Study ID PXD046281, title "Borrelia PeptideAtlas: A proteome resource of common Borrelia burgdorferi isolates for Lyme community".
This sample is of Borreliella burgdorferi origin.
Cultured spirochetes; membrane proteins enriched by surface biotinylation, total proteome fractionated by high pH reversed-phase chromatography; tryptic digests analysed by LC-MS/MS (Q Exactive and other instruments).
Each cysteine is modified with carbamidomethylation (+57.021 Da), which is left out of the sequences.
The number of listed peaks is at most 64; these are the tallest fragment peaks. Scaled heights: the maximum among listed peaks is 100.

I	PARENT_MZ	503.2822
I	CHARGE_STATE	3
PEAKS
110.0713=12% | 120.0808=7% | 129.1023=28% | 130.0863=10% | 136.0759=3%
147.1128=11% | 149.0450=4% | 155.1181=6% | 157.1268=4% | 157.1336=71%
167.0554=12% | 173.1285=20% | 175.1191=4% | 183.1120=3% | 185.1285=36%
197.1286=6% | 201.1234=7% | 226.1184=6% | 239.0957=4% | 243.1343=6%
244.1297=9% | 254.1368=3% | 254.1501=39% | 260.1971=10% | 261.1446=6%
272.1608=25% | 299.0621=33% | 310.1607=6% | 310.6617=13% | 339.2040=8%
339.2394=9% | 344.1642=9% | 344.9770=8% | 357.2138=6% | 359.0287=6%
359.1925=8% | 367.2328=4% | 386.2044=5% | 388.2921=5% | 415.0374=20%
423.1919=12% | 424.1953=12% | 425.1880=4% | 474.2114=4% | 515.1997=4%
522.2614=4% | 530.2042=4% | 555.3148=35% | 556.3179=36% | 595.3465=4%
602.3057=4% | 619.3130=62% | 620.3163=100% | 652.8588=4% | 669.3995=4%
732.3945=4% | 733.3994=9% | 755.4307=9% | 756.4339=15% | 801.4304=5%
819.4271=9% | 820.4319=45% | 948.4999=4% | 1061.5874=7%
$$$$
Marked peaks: 147.1128 [y_1 +K]; 260.1971 [y_2 +L]; 359.1925 [b_3 +[+42.0106]-STK]; 620.3163 [b_5 +NF]; 310.6617 [b_5++]; 733.3994 [b_6 +I]; 820.4319 [b_7 +S]; 129.1023 [y_1-H2O]; 130.0863 [y_1-NH3]; 602.3057 [b_5-H2O]; 120.0808 [immonium F]
Rank 1: [+42.0106]-STKNFISSVELLK (very high, 98%)
PTMs: acetylation on the N-terminus; Calculated mass: 1506.8294 Da; Error: -3.0 ppm; Cleavages seen: 6 of 12; Observed mass: 1506.825 Da